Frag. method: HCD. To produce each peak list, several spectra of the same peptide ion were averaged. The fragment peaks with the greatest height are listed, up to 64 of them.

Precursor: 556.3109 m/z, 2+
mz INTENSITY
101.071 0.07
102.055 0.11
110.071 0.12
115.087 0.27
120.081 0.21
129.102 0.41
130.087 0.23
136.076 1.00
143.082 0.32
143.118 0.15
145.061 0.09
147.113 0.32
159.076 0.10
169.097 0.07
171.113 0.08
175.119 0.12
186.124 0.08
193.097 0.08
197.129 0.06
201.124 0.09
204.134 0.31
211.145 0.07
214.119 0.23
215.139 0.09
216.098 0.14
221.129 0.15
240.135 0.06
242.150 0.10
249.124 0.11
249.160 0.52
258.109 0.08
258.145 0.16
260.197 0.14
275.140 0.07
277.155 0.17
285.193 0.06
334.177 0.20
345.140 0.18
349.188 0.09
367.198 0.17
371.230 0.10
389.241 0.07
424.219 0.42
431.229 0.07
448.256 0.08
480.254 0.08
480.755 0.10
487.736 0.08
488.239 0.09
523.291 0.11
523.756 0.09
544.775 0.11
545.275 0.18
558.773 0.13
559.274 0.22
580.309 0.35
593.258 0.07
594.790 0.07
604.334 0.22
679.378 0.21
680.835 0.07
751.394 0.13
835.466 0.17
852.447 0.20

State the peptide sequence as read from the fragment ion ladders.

At charge 2+, a precursor m/z of 556.3109 gives a neutral mass of 1110.607 Da.

Reading from the C-terminal end, the y series starts at water plus a proton (19.018):
y1 147.113: +128.095 = K
y2 204.134: +57.021 = G
y3 367.198: +163.064 = Y
y4 424.219: +57.021 = G
y5 523.291: +99.072 = V
y6 580.309: +57.018 = G
y7 679.378: +99.069 = V
y? 835.466: +156.088 = maybe R, or G + V; order not shown
Whole peptide (MH+) minus the last y ion: 276.15 = maybe L/I + Y; order not shown

In the b series, reading runs from the N-terminus and begins at a proton (1.007):
b2 277.155: +276.148 = maybe L/I + Y; order not shown
b3 334.177: +57.022 = G

Joining the ladders at b 334.177 and y 679.378: 99.07 = V

Together the steps give [276.148]GVVGVGYGK, with each open stretch written as its mass.

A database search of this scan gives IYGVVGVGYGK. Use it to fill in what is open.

276.148: IY, 276.147 by calculation
Its calculated mass is 1110.607 Da, and the precursor gives 1110.607.

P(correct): 99%
Annotation: immonium Y (136.08); a2 (249.16); y4 (424.22); y1-H2O (129.10); y6 (580.31); y1 (147.11); y2 (204.13); GVG internal (214.12); y1-NH3 (130.09); y7 (679.38); b3 (334.18); y3 (367.20); y9 (835.47); b2 (277.16); y5 (523.29); y3-H2O (349.19); y2-H2O (186.12)